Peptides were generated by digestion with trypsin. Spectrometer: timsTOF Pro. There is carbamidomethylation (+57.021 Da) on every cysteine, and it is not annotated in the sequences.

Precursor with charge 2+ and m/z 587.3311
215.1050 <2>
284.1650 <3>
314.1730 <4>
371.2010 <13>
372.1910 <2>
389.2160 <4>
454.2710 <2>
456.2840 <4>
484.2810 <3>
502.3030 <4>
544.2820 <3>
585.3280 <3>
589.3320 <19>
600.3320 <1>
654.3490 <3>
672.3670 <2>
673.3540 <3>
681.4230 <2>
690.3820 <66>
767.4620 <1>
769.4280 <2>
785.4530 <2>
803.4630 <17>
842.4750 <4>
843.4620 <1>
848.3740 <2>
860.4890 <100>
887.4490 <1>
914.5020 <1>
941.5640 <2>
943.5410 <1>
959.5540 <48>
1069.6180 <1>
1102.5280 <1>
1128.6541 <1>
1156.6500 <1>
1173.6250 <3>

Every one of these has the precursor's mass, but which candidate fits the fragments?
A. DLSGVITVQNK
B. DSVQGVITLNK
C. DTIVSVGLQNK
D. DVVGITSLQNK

Chosen: D (DVVGITSLQNK). How many b and y ions does each candidate match? 4 for A, 0 for B, 4 for C and 13 for D.

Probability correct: 99%
Fragment assignments:
| m/z | ion |
|---|---|
| 215.1050 | b2 |
| 314.1730 | b3 |
| 371.2010 | b4 |
| 372.1910 | y3-NH3 |
| 389.2160 | y3 |
| 456.2840 | a5 |
| 484.2810 | b5 |
| 502.3030 | y4 |
| 585.3280 | b6 |
| 589.3320 | y5 |
| 654.3490 | b7-H2O |
| 672.3670 | b7 |
| 673.3540 | y6-NH3 |
| 690.3820 | y6 |
| 785.4530 | b8 |
| 803.4630 | y7 |
| 842.4750 | y8-H2O |
| 843.4620 | y8-NH3 |
| 860.4890 | y8 |
| 941.5640 | y9-H2O |
| 959.5540 | y9 |